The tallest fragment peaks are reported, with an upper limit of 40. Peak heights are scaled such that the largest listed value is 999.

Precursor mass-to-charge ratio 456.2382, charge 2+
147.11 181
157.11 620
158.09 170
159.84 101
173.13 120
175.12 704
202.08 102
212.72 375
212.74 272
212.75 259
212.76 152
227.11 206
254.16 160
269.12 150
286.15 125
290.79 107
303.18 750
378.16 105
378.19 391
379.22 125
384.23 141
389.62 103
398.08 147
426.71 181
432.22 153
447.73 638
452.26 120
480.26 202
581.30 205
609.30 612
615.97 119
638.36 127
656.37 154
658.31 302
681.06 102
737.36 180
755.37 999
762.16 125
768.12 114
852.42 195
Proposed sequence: RPPEEQR
Estimated probability: 0.99
PTMs: none; Error: -0.3 ppm; Intensity explained: 63%; Protein match: Elongin-B (Elob, P62869); Protein positions: 37-43; Order taken from the database: P3-E4
Ions assigned: y6 (755.37) | y2 (303.18) | y1 (175.12) | precursor-NH3++ (447.73) | y1-H2O (157.11) | b5 (609.30) | y6++ (378.19) | y5 (658.31) | a5 (581.30) | b4 (480.26) | b6 (737.36) | y1-NH3 (158.09) | b2 (254.16) | y3 (432.22) | y2-NH3 (286.15) | a4 (452.26)

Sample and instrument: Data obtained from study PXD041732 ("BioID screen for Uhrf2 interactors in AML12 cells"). Sample source (organism): Mus musculus. Experimental condition: strain: AML12; material: hepatocyte cell line cells; genotype: doxycycline-inducible Uhrf2-BioID; treatment: doxycycline + MG-132; dose: doxycycline 10 ug/ml, MG-132 5 uM; medium: DMEM, 10% FBS, 1% penicillin/streptomycin, 50 uM biotin; extract: streptavidin pull-down of biotinylated proteins. The peptides result from digestion with trypsin. The instrument was Q Exactive HF.